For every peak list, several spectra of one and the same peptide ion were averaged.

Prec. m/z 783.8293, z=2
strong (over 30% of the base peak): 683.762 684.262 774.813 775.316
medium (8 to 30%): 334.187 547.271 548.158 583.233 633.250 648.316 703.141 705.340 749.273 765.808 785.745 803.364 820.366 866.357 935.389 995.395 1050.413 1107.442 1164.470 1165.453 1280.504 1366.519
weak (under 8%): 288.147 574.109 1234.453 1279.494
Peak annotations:
ion	m/z
y5	547.271
y6 +T	648.316
y7 +G	705.340
y8 +N[Deamidated]	820.366
y9 +D	935.389
y10 +D	1050.413
y11 +G	1107.442
y12 +G	1164.470
y13 +D	1279.494
y14 +S	1366.519
y14^2+	683.762
b3 +TVS	288.147
b13	1234.453
p-18^2+	774.813
p-17^2+	775.316
y14^2+ M+1	684.262
Putative IDs: {"TVSDGGDDN[Deamidated]GTDVASR": "near certain, 99%"}
Explained intensity: 74%; Order taken from the database: T1-V2, D12-V13, A14-R16

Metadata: The sample under study is from Zea mays. Fragmented by CID.